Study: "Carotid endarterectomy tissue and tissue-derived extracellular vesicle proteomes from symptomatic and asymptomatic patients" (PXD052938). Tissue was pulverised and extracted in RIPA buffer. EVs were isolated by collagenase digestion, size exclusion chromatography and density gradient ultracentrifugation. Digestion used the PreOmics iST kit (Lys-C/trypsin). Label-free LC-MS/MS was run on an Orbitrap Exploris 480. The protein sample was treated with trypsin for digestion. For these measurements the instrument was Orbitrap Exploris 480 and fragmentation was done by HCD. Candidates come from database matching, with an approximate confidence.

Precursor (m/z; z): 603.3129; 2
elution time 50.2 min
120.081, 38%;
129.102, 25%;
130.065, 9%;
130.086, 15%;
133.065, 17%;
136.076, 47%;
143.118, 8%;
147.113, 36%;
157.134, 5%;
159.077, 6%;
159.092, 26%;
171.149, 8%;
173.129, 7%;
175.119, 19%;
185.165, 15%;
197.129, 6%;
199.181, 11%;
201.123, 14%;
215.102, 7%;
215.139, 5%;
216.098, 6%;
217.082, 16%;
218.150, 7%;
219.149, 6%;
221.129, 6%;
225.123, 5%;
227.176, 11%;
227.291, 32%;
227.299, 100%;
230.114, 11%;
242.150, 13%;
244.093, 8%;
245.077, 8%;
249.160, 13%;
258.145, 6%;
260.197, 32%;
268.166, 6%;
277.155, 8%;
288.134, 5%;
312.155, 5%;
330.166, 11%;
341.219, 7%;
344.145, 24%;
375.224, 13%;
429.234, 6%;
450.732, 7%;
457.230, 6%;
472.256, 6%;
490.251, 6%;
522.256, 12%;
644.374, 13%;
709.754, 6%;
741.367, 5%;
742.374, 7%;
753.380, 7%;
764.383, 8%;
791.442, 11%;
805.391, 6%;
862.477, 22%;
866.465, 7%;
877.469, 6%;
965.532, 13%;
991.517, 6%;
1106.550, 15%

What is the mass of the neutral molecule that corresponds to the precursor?
1204.611 Da, where the mass equals 2 times (m/z − 1.00728).

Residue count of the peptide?
Its length is 10 residues.

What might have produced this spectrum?
VDEAFEQLVR 99%

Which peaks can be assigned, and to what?
120.081 Imm-F, 175.119 y1, 215.102 b2, 344.145 b3, 644.374 y5, 791.442 y6, 862.477 y7, 991.517 y8, 1106.550 y9

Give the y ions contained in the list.
y1, y5, y6, y7, y8 and y9.

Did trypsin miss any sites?
Missed sites: 0.